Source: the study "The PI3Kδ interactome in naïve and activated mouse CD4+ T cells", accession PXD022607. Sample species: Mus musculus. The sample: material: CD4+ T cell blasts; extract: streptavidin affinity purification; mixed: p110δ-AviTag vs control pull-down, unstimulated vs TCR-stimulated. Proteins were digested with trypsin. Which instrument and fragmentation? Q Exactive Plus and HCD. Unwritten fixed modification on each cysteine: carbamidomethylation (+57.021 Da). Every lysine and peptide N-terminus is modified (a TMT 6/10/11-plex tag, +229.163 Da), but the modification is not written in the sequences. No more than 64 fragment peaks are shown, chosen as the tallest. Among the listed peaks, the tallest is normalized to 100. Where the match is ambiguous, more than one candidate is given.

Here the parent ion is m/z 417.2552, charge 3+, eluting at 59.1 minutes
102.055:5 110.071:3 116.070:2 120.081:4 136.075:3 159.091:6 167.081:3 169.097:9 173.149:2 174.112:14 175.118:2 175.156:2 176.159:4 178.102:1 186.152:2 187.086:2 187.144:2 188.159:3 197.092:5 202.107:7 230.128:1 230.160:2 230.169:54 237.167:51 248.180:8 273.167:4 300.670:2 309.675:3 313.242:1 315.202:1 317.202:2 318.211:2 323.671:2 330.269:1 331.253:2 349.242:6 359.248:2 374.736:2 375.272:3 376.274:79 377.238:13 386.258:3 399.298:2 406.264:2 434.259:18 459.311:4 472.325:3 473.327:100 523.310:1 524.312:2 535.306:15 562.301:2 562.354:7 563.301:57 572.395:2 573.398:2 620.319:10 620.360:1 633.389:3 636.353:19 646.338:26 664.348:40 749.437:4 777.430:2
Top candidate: FGETLPK (confident)
Calculated monoisotopic mass: 1248.7484 Da | Source protein: Phosphatidylinositol 3,4,5-trisphosphate 5-phosphatase 1 (Inpp5d, Q9ES52) | Stretches of unproven order: none
Identified fragments: [(473.33, "y2"), (376.27, "y1"), (563.30, "b3"), (230.17, "whole tag"), (237.17, "y2^2"), (664.35, "b4"), (646.34, "b4-18"), (636.35, "a4"), (434.26, "b2"), (535.31, "a3"), (377.24, "b1"), (349.24, "a1"), (102.06, "imm E"), (749.44, "a5"), (120.08, "imm F"), (359.25, "y1-17"), (777.43, "b5"), (406.26, "a2")]